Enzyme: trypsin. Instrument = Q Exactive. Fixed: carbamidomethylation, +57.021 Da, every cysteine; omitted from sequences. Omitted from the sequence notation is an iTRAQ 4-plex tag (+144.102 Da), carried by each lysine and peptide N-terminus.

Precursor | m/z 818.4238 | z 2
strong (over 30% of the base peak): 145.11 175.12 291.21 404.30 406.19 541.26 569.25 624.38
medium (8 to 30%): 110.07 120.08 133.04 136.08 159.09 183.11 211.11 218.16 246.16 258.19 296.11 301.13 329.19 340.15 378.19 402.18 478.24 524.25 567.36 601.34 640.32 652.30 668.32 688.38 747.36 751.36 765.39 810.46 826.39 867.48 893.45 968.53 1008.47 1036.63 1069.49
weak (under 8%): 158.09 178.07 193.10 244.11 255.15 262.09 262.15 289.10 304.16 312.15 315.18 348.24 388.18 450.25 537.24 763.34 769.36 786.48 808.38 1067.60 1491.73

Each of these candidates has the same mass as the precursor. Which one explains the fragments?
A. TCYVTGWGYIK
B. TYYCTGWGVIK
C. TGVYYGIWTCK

A

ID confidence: almost certain, 99%
Labelled peaks: 291.21 is y1 | 404.30 is y2 | 567.36 is y3 | 624.38 is y4 | 810.46 is y5 | 867.48 is y6 | 968.53 is y7 | 1067.60 is y8 | 246.16 is b1 | 406.19 is b2 | 569.25 is b3 | 668.32 is b4 | 769.36 is b5 | 826.39 is b6 | 1069.49 is b8 | 388.18 is b2-18 | 751.36 is b5-18 | 808.38 is b6-18 | 218.16 is a1 | 378.19 is a2 | 541.26 is a3 | 640.32 is a4 | 244.11 is int(GW) | 301.13 is int(GWG) | 402.18 is int(TGWG) | 133.04 is imm C(cam) | 136.08 is imm Y | 159.09 is imm W | 145.11 is cleaved tag